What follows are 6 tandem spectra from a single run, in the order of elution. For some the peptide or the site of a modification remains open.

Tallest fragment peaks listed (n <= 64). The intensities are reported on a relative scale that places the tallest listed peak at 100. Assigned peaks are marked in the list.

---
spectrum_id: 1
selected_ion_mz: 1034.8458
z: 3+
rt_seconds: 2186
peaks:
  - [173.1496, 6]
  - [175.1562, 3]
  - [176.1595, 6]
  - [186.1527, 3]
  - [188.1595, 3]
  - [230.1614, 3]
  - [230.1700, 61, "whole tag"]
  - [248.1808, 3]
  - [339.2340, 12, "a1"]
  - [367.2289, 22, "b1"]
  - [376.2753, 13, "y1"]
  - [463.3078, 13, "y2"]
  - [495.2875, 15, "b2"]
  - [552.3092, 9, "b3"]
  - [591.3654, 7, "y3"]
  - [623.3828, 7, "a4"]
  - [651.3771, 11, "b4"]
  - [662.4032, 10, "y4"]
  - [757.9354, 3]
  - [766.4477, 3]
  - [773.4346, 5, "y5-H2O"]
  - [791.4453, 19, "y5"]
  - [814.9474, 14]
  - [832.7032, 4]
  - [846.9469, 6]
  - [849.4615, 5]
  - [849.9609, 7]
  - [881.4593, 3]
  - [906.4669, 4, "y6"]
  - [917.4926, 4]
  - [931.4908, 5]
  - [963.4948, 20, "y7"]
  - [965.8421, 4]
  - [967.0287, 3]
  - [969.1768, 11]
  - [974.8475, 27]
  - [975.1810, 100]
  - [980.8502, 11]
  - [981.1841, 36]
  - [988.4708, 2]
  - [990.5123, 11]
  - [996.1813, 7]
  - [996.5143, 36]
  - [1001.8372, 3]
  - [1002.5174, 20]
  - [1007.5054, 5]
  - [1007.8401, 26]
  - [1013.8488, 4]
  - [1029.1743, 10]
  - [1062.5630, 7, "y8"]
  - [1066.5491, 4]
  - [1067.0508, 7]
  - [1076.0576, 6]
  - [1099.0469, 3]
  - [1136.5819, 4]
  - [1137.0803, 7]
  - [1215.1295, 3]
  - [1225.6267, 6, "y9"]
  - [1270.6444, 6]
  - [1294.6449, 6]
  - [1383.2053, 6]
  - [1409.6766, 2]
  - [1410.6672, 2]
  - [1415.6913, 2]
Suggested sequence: (tmt)-HQGVMVGMGQK(tmt)DC(mmts)YVGDEAQSK(tmt) at M+2
Confidence: moderate, 75%
Close rivals: (tmt)-HQGVMVGMGQ(deam)K(tmt)DC(mmts)YVGDEAQSK(tmt) at M+1, very weak, 25%
Protein match: Beta-actin-like protein 2 (Actbl2, Q8BFZ3) | Precursor neutral mass: 3101.516 Da (M+2 peak)

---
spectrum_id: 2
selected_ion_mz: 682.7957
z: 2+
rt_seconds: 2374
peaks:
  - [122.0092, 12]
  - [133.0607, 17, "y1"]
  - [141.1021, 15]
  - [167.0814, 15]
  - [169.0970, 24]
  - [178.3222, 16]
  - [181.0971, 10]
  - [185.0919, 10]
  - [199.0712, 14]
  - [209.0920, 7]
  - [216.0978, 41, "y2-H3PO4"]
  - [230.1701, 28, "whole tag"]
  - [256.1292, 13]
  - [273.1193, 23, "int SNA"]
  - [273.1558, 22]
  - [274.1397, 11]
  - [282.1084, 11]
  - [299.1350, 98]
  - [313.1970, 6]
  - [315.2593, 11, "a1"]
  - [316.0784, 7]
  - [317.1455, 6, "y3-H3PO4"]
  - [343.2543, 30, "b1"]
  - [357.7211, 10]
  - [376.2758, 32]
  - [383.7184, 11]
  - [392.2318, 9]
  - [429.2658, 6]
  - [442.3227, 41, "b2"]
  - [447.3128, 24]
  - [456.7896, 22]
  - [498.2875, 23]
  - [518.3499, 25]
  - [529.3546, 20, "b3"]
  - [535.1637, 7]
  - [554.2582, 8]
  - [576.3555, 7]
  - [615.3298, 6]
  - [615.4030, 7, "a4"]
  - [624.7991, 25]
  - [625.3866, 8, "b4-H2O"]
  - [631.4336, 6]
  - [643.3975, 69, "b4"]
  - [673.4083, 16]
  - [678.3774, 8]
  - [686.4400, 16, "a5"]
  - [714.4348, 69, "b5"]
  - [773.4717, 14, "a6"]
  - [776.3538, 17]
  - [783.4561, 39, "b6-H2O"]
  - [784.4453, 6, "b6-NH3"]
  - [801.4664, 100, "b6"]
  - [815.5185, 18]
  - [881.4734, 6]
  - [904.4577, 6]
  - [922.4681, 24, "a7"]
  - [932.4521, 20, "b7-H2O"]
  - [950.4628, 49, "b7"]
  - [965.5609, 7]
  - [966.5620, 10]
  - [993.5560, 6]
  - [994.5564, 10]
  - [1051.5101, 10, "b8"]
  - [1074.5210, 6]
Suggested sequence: (tmt)-IVSNASC(mmts)TT(ph)N
Confidence: very strong, 99%
PTMs: a TMT 6/10/11-plex tag on the N-terminus, methylthio (MMTS) blocking on C7 and phosphorylation on T9 | Precursor neutral mass: 1363.577 Da | Residues the ladder does not order: none

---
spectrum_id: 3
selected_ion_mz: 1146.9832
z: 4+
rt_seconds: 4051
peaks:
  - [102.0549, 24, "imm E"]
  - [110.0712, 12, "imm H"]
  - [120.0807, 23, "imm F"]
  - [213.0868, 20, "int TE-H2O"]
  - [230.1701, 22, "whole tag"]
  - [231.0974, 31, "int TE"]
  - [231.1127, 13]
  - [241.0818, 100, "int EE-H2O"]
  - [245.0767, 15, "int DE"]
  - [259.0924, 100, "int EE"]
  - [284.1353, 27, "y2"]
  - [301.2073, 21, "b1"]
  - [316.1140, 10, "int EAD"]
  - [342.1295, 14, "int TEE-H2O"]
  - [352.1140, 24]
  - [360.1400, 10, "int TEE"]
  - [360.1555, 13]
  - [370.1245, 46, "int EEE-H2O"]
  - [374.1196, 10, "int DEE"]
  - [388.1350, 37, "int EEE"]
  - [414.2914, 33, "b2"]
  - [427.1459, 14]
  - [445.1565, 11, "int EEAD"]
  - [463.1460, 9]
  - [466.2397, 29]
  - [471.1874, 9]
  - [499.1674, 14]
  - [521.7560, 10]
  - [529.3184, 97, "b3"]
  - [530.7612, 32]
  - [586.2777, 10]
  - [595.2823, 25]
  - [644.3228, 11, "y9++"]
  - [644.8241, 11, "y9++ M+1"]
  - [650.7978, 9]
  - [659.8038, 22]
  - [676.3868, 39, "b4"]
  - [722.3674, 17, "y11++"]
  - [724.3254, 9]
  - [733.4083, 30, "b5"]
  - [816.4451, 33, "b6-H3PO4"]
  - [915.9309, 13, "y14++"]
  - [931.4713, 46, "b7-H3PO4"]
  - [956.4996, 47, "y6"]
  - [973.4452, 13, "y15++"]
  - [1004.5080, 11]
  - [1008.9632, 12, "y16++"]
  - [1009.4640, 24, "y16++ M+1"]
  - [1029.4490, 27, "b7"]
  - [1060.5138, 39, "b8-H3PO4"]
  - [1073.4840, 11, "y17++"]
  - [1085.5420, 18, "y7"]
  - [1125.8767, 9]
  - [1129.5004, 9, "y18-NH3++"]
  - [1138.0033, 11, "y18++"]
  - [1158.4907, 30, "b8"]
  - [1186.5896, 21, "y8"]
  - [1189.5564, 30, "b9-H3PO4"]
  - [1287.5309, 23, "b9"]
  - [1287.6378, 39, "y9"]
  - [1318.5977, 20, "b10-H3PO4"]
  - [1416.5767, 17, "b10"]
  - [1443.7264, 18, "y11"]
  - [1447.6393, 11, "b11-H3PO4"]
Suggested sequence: (tmt)-AIDFGT(ph)DEEEEEEEFTEEEADEEEGVTTEGK(tmt)EEHQ at M+1
Confidence: very strong, 99%
PTMs: a TMT 6/10/11-plex tag on the N-terminus, phosphorylation on T6 and a TMT 6/10/11-plex tag on K31 | Protein match: RING-type E3 ubiquitin transferase (Trim63, F8VPZ1) | Precursor neutral mass: 4583.904 Da (M+1 peak) | Residues the ladder does not order: T6-D7, E11-E17, G25-V26, G30-E33, H34-Q35

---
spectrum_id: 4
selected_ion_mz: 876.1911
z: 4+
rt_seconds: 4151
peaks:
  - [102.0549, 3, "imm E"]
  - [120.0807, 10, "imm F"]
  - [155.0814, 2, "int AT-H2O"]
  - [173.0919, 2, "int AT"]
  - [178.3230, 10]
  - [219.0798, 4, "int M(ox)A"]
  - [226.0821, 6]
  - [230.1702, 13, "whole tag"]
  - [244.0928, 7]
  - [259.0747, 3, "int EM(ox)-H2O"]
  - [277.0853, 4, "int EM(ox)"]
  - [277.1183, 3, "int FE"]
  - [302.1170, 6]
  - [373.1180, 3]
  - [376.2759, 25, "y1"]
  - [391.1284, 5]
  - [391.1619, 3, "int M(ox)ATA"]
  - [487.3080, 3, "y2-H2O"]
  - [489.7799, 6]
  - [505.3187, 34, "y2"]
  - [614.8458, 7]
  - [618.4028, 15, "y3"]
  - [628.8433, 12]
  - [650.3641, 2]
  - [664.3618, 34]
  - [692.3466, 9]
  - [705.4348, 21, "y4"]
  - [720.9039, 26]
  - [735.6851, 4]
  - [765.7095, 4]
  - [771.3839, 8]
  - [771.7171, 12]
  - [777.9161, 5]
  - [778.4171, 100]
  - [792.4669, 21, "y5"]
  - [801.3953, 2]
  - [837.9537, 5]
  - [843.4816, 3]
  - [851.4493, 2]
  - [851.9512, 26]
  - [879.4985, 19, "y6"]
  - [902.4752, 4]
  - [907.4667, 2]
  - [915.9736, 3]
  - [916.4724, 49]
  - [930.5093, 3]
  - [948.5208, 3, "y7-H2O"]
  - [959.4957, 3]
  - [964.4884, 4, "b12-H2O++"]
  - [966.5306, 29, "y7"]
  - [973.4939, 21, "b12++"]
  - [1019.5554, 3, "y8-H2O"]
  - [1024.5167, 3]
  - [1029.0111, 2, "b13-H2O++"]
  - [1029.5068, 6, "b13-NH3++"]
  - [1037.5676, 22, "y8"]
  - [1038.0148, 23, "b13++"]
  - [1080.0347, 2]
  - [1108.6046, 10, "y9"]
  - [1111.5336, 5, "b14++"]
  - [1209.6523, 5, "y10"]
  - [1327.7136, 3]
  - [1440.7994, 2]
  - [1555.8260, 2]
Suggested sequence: (tmt)-EK(tmt)LC(triox)YVALDFEQEM(ox)ATAASSSSLEK(tmt)
Confidence: moderate, 75%
Precursor neutral mass: 3500.735 Da

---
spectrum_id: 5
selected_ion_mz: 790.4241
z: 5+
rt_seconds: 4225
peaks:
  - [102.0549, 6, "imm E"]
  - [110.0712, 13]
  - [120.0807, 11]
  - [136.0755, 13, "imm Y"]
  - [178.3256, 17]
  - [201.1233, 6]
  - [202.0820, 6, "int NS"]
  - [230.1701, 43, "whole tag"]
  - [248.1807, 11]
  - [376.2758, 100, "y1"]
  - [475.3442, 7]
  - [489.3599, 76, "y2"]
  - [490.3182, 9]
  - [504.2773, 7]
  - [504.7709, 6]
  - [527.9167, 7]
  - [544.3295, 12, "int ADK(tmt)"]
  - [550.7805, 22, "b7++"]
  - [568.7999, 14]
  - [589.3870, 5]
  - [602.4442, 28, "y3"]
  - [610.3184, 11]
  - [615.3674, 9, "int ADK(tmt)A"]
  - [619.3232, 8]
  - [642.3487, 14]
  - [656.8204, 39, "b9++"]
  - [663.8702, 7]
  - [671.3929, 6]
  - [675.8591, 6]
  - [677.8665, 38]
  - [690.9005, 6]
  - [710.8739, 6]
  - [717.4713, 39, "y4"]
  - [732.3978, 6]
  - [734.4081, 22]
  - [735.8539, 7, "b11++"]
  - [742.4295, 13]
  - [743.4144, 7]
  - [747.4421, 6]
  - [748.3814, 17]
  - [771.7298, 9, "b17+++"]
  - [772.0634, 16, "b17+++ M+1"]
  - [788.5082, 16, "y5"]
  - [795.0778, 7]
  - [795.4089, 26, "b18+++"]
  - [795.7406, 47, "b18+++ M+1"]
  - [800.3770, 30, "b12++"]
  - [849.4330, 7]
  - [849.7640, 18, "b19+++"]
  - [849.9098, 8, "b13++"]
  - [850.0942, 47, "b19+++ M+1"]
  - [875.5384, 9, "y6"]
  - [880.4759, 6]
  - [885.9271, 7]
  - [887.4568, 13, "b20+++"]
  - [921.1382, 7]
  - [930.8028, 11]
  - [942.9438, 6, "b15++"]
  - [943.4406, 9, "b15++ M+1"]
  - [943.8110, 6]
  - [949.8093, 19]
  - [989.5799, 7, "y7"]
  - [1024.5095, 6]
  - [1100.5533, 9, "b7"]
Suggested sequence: (tmt)-QREEQAEPDGTEVADK(tmt)AAYLQGLNSADLLK(tmt) at M+1
Confidence: strong, 90%
Close rivals: (tmt)-QREEQAEPDGTEVADK(tmt)AAYLQ(deam)GLNSADLLK(tmt), very weak, 5%
PTMs: a TMT 6/10/11-plex tag on the N-terminus, a TMT 6/10/11-plex tag on K16 and a TMT 6/10/11-plex tag on K30 | Protein match: Myosin-2 (Myh2, G3UW82) | Precursor neutral mass: 3947.084 Da (M+1 peak) | Residues the ladder does not order: Q1-E7, P8-D9, G10-T11, A14-D15, K16-A17, Q21-L23

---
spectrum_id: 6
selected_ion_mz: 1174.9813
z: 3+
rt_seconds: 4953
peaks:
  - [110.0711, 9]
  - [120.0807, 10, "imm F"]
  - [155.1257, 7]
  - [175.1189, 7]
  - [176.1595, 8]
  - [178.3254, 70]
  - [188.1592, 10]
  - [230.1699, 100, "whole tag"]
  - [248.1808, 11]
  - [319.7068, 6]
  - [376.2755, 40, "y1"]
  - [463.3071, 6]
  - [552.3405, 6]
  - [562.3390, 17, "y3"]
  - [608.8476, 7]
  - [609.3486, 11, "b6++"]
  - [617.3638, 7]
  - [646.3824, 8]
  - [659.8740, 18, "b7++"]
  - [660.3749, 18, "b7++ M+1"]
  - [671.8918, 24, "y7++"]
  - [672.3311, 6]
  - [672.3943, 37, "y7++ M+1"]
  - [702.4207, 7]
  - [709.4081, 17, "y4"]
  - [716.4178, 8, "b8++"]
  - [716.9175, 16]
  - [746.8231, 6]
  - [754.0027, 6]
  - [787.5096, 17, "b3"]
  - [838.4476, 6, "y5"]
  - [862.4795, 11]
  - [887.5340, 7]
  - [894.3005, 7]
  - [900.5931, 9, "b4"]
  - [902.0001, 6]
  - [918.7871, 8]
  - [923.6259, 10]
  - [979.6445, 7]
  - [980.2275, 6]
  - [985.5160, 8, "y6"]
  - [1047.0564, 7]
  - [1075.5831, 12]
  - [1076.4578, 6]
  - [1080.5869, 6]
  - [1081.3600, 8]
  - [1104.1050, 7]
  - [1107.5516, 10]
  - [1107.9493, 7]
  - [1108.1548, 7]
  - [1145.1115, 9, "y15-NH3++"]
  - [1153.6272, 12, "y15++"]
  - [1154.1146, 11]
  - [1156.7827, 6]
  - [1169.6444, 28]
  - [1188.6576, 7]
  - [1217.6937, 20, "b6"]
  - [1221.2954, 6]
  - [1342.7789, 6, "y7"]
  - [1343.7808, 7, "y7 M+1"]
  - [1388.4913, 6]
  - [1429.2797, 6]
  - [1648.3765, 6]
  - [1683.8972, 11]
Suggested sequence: (tmt)-AK(tmt)ELW(ox)DTLYQLETDK(tmt)FEFGEK(tmt)
Confidence: moderate, 75%
Precursor neutral mass: 3521.922 Da

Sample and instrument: Taxonomy: Mus musculus. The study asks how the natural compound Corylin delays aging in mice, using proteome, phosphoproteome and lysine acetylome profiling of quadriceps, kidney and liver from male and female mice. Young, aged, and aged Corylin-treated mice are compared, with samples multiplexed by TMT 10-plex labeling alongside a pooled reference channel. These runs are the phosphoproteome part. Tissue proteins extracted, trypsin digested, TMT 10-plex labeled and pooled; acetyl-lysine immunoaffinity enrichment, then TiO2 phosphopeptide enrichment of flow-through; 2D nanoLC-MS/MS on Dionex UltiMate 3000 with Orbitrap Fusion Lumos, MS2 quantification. Sample conditions: strain: C57BL/6J; material: quadriceps muscle; extract: TiO2 phosphopeptide enrichment (acetyl-lysine flow-through); sex: male; mixed groups: young, aged, aged + Corylin, pooled reference. The sample was digested using trypsin. Measured on Orbitrap Fusion Lumos.